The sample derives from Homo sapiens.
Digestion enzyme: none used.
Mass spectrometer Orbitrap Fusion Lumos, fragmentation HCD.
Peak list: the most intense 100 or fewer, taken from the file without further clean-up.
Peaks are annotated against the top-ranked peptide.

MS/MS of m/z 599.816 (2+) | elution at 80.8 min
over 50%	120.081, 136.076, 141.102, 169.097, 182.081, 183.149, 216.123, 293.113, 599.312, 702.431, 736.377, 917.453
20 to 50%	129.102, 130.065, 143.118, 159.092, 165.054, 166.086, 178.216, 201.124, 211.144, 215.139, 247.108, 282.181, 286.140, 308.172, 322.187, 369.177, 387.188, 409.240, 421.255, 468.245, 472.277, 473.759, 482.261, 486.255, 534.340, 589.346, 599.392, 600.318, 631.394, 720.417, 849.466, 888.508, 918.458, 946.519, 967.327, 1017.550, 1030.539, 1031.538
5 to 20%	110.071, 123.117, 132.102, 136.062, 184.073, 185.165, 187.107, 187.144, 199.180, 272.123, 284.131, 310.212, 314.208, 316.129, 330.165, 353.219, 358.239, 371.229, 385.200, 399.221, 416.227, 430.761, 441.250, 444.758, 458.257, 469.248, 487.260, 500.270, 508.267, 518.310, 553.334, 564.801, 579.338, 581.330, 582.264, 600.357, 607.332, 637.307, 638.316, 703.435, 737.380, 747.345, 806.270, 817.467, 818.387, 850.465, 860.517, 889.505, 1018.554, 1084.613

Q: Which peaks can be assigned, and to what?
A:
imm(H): 110.071
imm(Y): 136.076
a2: 141.102
imm(W): 159.092
b2: 169.097
y1: 182.081
b3: 282.181
y2-18: 293.113
VAH internal: 308.172
PIV internal: 310.212
AHL internal: 322.187
IVAH internal: 421.255
b8^2+: 444.758
b9-18^2+: 500.270
AHLW internal: 508.267
PIVAH internal: 518.310
b6: 589.346
PIVAHL internal: 631.394
b7: 702.431
b7 13C: 703.435
y5: 747.345
y6: 818.387
a8: 860.517
b8: 888.508
b8 13C: 889.505
y7: 917.453
y7 13C: 918.458
b9: 1017.550
b9 13C: 1018.554
y8: 1030.539
y8 13C: 1031.538

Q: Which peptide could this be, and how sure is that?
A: {"APIVAHLWEY": 0.99}

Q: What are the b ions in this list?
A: b2, b3, b6, b7, b8 and b9.